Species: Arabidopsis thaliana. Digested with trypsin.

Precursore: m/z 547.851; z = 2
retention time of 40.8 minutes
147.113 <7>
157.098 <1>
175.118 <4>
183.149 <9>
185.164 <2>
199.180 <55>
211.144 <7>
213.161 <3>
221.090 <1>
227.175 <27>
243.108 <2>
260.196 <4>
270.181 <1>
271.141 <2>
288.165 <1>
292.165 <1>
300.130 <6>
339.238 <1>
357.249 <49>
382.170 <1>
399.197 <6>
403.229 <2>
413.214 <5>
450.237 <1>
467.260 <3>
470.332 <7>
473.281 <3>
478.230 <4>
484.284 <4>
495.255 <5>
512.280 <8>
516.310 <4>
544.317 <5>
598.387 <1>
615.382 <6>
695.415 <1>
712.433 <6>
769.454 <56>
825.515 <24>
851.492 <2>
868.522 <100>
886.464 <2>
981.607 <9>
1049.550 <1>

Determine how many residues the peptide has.
It contains 10 residues.

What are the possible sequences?
  IIVGNQLPIK, 0.99

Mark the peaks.
ion	m/z
y1	147.113
internal-VG	157.098
internal-LP-CO	183.149
internal-IV-CO	185.164
a2	199.180
internal-LP	211.144
internal-IV	213.161
b2	227.175
internal-NQ	243.108
y2	260.196
internal-IVG	270.181
internal-VGN	271.141
internal-GNQ	300.130
y3-H2O	339.238
y3	357.249
internal-VGNQ	399.197
internal-GNQL	413.214
y4	470.332
y5	598.387
y6	712.433
y7	769.454
y8-NH3	851.492
y8	868.522
y9	981.607

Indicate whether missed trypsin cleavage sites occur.
No.

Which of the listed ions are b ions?
b2.

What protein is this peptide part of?
Alpha,alpha-trehalose-phosphate synthase [UDP-forming] 5 (TPS5, O23617), residues 63 to 72.

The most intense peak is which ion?
m/z: 868.522 | Ion: y8 | Description: the last 8 residues (VGNQLPIK), charge 1+